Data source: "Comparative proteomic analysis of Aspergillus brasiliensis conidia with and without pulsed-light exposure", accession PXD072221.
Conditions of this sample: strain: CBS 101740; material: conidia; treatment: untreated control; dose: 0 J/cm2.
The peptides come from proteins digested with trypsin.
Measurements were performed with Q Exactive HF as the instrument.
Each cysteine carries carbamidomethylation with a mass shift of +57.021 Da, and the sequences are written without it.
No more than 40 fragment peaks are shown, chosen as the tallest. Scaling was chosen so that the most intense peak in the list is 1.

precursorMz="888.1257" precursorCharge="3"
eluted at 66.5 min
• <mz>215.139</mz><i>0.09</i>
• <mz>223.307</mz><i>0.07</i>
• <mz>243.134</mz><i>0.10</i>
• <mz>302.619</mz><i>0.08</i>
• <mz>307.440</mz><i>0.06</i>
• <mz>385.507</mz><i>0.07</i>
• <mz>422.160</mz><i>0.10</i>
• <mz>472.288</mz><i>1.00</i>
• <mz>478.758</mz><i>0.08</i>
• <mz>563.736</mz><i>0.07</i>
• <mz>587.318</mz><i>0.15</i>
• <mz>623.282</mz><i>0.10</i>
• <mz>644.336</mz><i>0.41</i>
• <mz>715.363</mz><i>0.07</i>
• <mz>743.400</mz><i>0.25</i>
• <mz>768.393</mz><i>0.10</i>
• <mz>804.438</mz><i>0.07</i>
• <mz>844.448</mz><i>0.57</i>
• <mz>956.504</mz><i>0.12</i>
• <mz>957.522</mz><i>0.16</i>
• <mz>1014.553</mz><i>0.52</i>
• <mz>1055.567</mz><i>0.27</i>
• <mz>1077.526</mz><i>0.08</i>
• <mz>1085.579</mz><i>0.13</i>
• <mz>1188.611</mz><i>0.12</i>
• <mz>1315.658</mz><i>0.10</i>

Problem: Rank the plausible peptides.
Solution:
#1 IEGDKATIQVYEETAGLTVGDPVTR (very high)

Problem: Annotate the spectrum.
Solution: a2+ = 215.139, b2+ = 243.134, y4+ = 472.288, b9++ = 478.758, y5+ = 587.318, y6+ = 644.336, b7+ = 715.363, y7+ = 743.400, y8+ = 844.448, b9+ = 956.504, y9+ = 957.522, y10+ = 1014.553, b10+ = 1055.567, y11+ = 1085.579